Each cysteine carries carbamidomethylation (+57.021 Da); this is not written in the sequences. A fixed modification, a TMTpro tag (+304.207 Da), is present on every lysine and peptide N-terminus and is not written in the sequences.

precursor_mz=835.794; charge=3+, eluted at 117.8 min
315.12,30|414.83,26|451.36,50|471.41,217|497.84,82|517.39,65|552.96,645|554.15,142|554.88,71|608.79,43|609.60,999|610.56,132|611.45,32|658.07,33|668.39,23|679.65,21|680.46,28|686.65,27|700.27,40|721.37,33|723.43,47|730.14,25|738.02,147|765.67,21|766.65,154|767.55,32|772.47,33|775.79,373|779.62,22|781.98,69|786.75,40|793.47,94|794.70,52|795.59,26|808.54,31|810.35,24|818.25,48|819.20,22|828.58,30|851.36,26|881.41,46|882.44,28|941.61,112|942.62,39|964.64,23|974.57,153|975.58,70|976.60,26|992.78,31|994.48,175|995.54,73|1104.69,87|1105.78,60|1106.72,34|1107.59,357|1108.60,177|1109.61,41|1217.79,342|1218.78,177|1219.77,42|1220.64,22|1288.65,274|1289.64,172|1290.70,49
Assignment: IVPVDIYIPGCPPTAEALLY (probable, 90%)
PTMs: only the fixed ones
Calculated monoisotopic mass: 2504.3561 Da
Explained intensity: 54%
Bonds covered: 6 of 19
Protein: NADH dehydrogenase [ubiquinone] iron-sulfur protein 7, mitochondrial (NDUFS7, O75251)
Taxon: Homo sapiens
Peak assignments: 974.57 y9+; 1288.65 y12+; 517.39 b2+; 828.58 b5+; 941.61 b6+; 471.41 b6++; 1104.69 b7+; 552.96 b7++; 1217.79 b8+; 609.60 b8++; 766.65 b11++; 942.62 b6+ isotope; 975.58 y9+ isotope; 1105.78 b7+ isotope; 1218.78 b8+ isotope; 1289.64 y12+ isotope

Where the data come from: Derived from Homo sapiens. Recorded for this sample: material: retina (macular punch inferior to fovea); mixed in multiplex: post-mortem interval 12 h and 18 h, 7 donors; fraction: high pH fraction 29% acetonitrile. Digestion: trypsin. Fragmentation: CID; instrument: Orbitrap Eclipse. Fragments were measured at unit resolution, so match them within 0.5 m/z.